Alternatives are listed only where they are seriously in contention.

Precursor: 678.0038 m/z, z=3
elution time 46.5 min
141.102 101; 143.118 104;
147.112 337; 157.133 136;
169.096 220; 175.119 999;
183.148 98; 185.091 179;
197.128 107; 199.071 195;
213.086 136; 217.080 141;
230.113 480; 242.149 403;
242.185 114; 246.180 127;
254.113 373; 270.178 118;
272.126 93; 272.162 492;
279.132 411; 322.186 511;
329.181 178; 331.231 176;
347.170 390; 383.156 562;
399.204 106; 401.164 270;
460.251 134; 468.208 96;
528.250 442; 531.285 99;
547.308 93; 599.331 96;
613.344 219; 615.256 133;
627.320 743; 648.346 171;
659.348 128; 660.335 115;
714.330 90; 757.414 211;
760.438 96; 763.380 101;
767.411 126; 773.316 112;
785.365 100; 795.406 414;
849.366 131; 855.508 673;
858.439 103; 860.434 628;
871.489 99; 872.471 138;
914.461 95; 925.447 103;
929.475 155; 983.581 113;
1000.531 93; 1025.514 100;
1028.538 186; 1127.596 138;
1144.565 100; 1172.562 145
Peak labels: 147.112 y1 | 246.180 y2 | 399.204 b3 | 528.250 b4 | 547.308 y5 | 615.256 int(PDTTAE) | 627.320 b5 | 648.346 y6 | 763.380 y7 | 767.411 a7 | 785.365 b14-NH3^2+ | 795.406 b7 | 860.434 y8 | 925.447 b8-NH3 | 1025.514 b9-H2O | 1144.565 a10 | 1172.562 b10
Leading candidate: NRQEVPAFTEPDTTAEVK (prob. 99%)
PTMs: none | Formula: C87H138N24O32 | Matched intensity: 28% | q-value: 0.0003 | Species: Homo sapiens | Observed mass: 2030.990 Da
Likely co-fragmented peptide: TQVVAGTNYYIK (2+, m/z 678.86): 230.113 b2 | 329.181 b3 | 858.439 y7 | 929.475 y8 | 1028.538 y9

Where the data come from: This sample is of Homo sapiens origin. Digestion of the proteins employed trypsin. The peptide ions were fragmented by HCD; the mass spectrometer was Q Exactive HF.